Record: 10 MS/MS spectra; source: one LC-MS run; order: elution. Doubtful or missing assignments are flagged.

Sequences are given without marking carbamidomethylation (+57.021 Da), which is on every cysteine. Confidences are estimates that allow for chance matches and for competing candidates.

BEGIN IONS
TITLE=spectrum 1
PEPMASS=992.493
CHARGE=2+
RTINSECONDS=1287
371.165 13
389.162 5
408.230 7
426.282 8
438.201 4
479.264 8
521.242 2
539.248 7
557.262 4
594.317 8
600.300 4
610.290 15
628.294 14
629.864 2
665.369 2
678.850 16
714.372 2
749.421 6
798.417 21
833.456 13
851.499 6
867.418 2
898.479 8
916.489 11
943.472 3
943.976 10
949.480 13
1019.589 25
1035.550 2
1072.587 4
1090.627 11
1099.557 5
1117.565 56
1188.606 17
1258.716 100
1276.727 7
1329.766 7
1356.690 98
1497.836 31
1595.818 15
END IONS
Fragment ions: y8 949.48 | y10 1117.57 | y11 1188.61 | y13 1356.69 | y13²⁺ 678.85 | y14²⁺ 714.37 | y16 1595.82 | y16²⁺ 798.42 | b4 389.16 | b6 557.26 | b7 628.29 | b10 867.42 | y8-H3PO4 851.50 | y10-H3PO4 1019.59 | y10-H2O 1099.56 | y11-H3PO4 1090.63 | y13-H3PO4 1258.72 | y13-H3PO4²⁺ 629.86 | y14-H3PO4 1329.77 | y14-H3PO4²⁺ 665.37 | y16-H3PO4 1497.84 | y16-H3PO4²⁺ 749.42 | b6-H2O 539.25 | b7-H2O 610.29 | a7 600.30 | int. PAAPAA 479.26
Top hit: SETAPAAPAAPAPAEKT[+79.9663]PVK
Confidence in the match: 0.90
Taxon: Homo sapiens
Residues the ladder does not order: S1-A4, P5-A6, P8-A9, P11-A12, P13-K20

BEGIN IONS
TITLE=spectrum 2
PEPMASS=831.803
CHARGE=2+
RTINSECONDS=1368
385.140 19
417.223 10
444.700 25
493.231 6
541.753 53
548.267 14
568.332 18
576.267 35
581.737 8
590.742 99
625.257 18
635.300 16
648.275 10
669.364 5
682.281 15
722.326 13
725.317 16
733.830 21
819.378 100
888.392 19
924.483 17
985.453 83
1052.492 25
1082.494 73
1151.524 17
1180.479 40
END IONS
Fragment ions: y3 417.22 | y4 548.27 | y5 635.30 | y6 722.33 | y7 819.38 | y10 1180.48 | y10²⁺ 590.74 | y8-H3PO4 888.39 | y8-H3PO4²⁺ 444.70 | y9-H3PO4 985.45 | y9-H3PO4²⁺ 493.23 | y10-H3PO4 1082.49 | y10-H3PO4²⁺ 541.75 | y10-H2O²⁺ 581.74 | y11-H3PO4²⁺ 625.26 | y12-H3PO4²⁺ 682.28 | b4-H3PO4 385.14
Top hit: NSNS[+79.9663]PPS[+79.9663]PSSMNQR
Confidence in the match: 0.95
Lower-ranked matches: NS[+79.9663]NSPPS[+79.9663]PSSMNQR 0.05
Taxon: Homo sapiens
Residues the ladder does not order: N1-S4, P5-S7, N12-R14

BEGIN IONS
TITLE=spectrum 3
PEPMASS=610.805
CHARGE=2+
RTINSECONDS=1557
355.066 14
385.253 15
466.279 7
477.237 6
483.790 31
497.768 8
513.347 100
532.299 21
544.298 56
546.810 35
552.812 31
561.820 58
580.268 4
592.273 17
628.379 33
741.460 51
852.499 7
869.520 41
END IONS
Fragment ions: y4 513.35 | y5 628.38 | y6 741.46 | y7 869.52 | y8²⁺ 483.79 | y7-NH3 852.50 | parent-H3PO4²⁺ 561.82
Top hit: SS[+79.9663]PQLDPLRK
Confidence in the match: 0.65
Lower-ranked matches: S[+79.9663]SPQLDPLRK 0.30
Taxon: Homo sapiens

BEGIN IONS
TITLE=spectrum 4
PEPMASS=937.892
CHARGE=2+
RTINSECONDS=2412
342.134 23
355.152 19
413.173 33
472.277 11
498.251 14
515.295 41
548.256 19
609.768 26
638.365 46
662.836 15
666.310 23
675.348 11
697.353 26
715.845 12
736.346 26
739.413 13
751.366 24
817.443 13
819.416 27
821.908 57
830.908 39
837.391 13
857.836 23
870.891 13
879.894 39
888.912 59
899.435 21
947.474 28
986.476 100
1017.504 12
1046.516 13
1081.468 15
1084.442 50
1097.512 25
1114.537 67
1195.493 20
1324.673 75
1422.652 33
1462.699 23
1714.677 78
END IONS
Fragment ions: y6 736.35 | y7 837.39 | y9 1084.44 | y12 1422.65 | y6-H3PO4 638.37 | y7-H3PO4 739.41 | y8-H3PO4 899.44 | y9-H3PO4 986.48 | y10-H3PO4 1114.54 | y10-NH3 1195.49 | y12-H3PO4 1324.67 | y12-H3PO4²⁺ 662.84 | parent-H3PO4²⁺ 888.91
Top hit: TPSS[+79.9663]PLQSCTPSLS[+79.9663]PR
Confidence in the match: 0.35
Lower-ranked matches: T[+79.9663]PSSPLQSCTPSLS[+79.9663]PR 0.25; TPSS[+79.9663]PLQSCTPS[+79.9663]LSPR 0.10; T[+79.9663]PSSPLQSCTPS[+79.9663]LSPR 0.05; something else 0.25

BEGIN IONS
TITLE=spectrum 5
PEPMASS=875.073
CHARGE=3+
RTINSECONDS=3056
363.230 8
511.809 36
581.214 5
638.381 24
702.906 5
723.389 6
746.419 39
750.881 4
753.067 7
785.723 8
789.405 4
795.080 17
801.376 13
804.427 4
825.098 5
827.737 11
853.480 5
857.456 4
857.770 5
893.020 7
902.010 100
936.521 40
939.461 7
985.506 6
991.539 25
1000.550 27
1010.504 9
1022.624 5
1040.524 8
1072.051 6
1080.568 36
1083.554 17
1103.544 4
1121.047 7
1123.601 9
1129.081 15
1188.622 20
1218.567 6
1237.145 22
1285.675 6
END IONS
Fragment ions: y6²⁺ 363.23 | y9 1022.62 | y9²⁺ 511.81 | y12²⁺ 638.38 | y13²⁺ 702.91 | y14²⁺ 746.42 | y16²⁺ 853.48 | y17²⁺ 902.01 | y18²⁺ 985.51 | y21³⁺ 785.72 | y17-H2O²⁺ 893.02 | y18-H3PO4²⁺ 936.52 | y19-H3PO4²⁺ 1000.55 | y19-H2O²⁺ 1040.52 | y20-H3PO4²⁺ 1080.57 | y20-NH3²⁺ 1121.05 | y21-H3PO4²⁺ 1129.08
Top hit: TS[+79.9663]PCQS[+79.9663]PTISEGPVPSLPIRPSR
Confidence in the match: 0.75
Lower-ranked matches: T[+79.9663]SPCQS[+79.9663]PTISEGPVPSLPIRPSR 0.20
Taxon: Homo sapiens

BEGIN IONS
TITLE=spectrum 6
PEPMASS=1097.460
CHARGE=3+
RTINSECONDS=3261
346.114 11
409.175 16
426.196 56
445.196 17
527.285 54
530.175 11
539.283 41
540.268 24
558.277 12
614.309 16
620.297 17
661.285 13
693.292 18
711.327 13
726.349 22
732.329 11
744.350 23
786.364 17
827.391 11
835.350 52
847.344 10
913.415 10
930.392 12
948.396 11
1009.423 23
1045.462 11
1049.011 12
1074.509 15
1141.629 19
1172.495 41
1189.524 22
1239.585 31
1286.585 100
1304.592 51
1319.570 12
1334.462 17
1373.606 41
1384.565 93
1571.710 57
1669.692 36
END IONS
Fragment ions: y5 527.29 | y6 614.31 | y9 1009.42 | y10 1172.50 | y12 1384.57 | y15 1669.69 | y15²⁺ 835.35 | b6 661.29 | b7 732.33 | b8 847.34 | b9 948.40 | b12 1319.57 | y7-H2O 711.33 | y10-H3PO4 1074.51 | y11-H3PO4 1189.52 | y12-H3PO4 1286.59 | y13-H3PO4 1373.61 | y15-H3PO4 1571.71 | y15-H3PO4²⁺ 786.36 | b9-H2O 930.39
Top hit: ALSEEMADTLEEGSASPTSPDYS[+79.9663]LDSPGPEK
Confidence in the match: 0.50
Lower-ranked matches: ALSEEMADTLEEGSASPTSPDYSLDS[+79.9663]PGPEK 0.40
Taxon: Homo sapiens

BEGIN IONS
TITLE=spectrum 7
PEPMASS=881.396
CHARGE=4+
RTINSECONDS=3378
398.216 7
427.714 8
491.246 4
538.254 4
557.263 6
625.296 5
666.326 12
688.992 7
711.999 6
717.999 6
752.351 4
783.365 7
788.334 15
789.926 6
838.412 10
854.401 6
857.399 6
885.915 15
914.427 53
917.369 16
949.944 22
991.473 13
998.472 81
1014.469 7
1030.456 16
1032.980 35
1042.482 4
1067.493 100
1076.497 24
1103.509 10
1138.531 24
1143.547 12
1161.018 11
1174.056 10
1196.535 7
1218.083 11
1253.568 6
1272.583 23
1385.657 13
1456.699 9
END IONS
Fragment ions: y4 491.25 | y6 788.33 | y7 917.37 | y8 1030.46 | y9 1143.55 | y10 1272.58 | y11 1385.66 | y12 1456.70 | y15²⁺ 857.40 | y16²⁺ 885.92 | y17²⁺ 914.43 | y18²⁺ 949.94 | y19²⁺ 998.47 | y22²⁺ 1161.02 | y23²⁺ 1196.54 | y20-H3PO4²⁺ 1032.98 | y21-H3PO4²⁺ 1076.50 | b13-H2O 1042.48
Top hit: STAPSAAASASASAAASS[+79.9663]PAGGGAEALELLEHCGVCR
Confidence in the match: 0.85
Lower-ranked matches: something else 0.15
Taxon: Homo sapiens
Residues the ladder does not order: S1-A14, A16-S18, G23-E25, H32-C33, G34-R37

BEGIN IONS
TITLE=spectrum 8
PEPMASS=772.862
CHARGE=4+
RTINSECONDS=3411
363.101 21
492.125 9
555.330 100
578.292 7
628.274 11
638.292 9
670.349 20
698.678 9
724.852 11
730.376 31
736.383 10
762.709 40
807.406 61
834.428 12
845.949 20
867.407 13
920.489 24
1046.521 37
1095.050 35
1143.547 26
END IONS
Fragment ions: y5 555.33 | y6 670.35 | y7 807.41 | y8 920.49 | y15²⁺ 845.95 | y18²⁺ 1046.52 | y19²⁺ 1095.05 | y20²⁺ 1143.55 | y20³⁺ 762.71 | b3 363.10
Top hit: SCDEPLTPPPHS[+79.9663]PTSMLQLIHDPVSPR
Confidence in the match: 0.70
Lower-ranked matches: SCDEPLT[+79.9663]PPPHSPTSMLQLIHDPVSPR 0.15; something else 0.15
Taxon: Homo sapiens

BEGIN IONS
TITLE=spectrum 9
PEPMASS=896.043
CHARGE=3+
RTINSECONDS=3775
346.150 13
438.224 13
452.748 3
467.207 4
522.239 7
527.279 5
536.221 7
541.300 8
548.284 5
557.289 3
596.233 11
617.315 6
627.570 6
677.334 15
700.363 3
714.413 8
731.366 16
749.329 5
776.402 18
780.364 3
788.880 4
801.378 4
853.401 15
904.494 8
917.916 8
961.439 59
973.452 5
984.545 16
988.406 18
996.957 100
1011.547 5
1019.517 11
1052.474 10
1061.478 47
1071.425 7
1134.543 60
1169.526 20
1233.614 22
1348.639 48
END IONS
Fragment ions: y4 548.28 | y5 677.33 | y6 776.40 | y7 904.49 | y7²⁺ 452.75 | y8 1019.52 | y9 1134.54 | y10 1233.61 | y10²⁺ 617.32 | y11 1348.64 | y12²⁺ 731.37 | y13²⁺ 788.88 | y14²⁺ 853.40 | y15²⁺ 917.92 | y16²⁺ 961.44 | y17²⁺ 996.96 | y18²⁺ 1061.48 | y13-NH3²⁺ 780.36 | y18-H2O²⁺ 1052.47 | y20-H3PO4²⁺ 1169.53 | b5-H3PO4 596.23
Top hit: SYS[+79.9663]FEASEEDLDVDDKVEELMR
Confidence in the match: 0.95
Lower-ranked matches: S[+79.9663]YSFEASEEDLDVDDKVEELMR 0.05
Taxon: Homo sapiens
Residues the ladder does not order: S1-F4, E19-R22

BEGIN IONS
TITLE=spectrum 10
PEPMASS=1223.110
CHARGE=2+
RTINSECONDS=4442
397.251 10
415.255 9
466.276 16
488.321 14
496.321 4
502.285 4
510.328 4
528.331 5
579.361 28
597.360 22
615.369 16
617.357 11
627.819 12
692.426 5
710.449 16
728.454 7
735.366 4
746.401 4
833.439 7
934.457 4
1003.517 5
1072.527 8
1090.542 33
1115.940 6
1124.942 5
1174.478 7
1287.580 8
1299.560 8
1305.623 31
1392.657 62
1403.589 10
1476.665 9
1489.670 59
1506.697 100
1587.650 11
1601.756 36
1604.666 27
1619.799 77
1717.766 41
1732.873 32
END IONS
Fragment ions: y4 488.32 | y5 617.36 | y6 746.40 | y7 833.44 | y12 1403.59 | y14 1604.67 | y15 1717.77 | b4 415.26 | b5 502.29 | b6 615.37 | b7 728.45 | y9-H3PO4 1003.52 | y10-H3PO4 1090.54 | y11-NH3 1299.56 | y12-H3PO4 1305.62 | y13-H3PO4 1392.66 | y14-H3PO4 1506.70 | y14-NH3 1587.65 | y15-H3PO4 1619.80 | y16-H3PO4 1732.87 | b4-H2O 397.25 | b6-H2O 597.36 | b7-H2O 710.45
Top hit: SILTSLLLNSSQSS[+79.9663]TSEETVLR
Confidence in the match: 0.50
Lower-ranked matches: SILTSLLLNSSQSST[+79.9663]SEETVLR 0.20; SILTSLLLNSSQS[+79.9663]STSEETVLR 0.20; SILTSLLLNSSQSSTS[+79.9663]EETVLR 0.05
Taxon: Homo sapiens

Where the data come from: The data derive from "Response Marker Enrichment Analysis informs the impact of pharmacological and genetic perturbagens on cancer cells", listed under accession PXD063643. The sample was obtained from Homo sapiens. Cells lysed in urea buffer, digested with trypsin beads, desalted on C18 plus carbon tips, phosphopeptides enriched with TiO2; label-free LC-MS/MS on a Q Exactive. Conditions of this sample: strain: P31/FUJ; material: acute myeloid leukaemia cell line cells; health: acute myeloid leukaemia; treatment: cytarabine; dose: 2 µM; time: 2 h; extract: phosphopeptide enrichment (TiO2). Proteins were digested with trypsin. Data acquired on Q Exactive.